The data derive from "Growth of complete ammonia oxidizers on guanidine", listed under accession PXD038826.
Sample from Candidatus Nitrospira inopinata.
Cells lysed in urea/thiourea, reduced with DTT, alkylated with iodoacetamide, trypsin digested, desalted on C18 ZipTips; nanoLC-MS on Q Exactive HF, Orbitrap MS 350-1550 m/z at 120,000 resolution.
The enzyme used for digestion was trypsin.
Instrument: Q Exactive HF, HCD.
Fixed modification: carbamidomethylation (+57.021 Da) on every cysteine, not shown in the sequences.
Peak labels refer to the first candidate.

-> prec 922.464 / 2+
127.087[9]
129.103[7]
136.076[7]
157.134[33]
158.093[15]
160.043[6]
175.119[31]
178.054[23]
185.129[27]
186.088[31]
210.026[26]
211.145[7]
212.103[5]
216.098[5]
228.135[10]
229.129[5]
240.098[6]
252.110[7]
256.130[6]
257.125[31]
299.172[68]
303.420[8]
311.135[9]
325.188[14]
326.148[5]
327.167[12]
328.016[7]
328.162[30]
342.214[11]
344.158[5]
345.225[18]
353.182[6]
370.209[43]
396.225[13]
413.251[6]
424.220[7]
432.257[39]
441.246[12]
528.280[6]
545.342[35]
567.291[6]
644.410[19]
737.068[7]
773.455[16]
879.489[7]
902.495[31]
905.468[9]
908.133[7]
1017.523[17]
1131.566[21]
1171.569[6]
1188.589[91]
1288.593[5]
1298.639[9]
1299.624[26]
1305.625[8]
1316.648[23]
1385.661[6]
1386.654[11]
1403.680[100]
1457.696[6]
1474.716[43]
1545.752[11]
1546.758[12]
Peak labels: y1 175.119 | y3 345.225 | y4 432.257 | y5 545.342 | y6 644.410 | y7 773.455 | y8 902.495 | y9 1017.523 | y10 1131.566 | y11 1188.589 | y12 1316.648 | y13 1403.680 | y14 1474.716 | y15 1545.752 | b2 185.129 | b3 299.172 | b4 370.209 | b5 441.246 | b6 528.280 | y1-NH3 158.093 | y11-NH3 1171.569 | y12-H2O 1298.639 | y12-NH3 1299.624 | y13-H2O 1385.661 | y13-NH3 1386.654 | y14-NH3 1457.696 | b4-NH3 353.182 | b5-NH3 424.220 | a2 157.134 | a4 342.214 | a5 413.251 | int NA 186.088 | int SQ 216.098 | int IN 228.135 | int NAA 257.125 | int NAAS 344.158 | y15 M+1 1546.758
Proposed sequence: AINAASQGNDEEVLSGLR
Certainty: firm
Also possible: -
Modified residues: none
Chemical formula: C75H126N24O30
Bond coverage: 15 of 17
Source protein: Indoleamine 2,3-dioxygenase (NITINOP_1554, A0A0S4KQ16)
Location: 183-200
Stretches of unproven order: A1-I2, G16-L17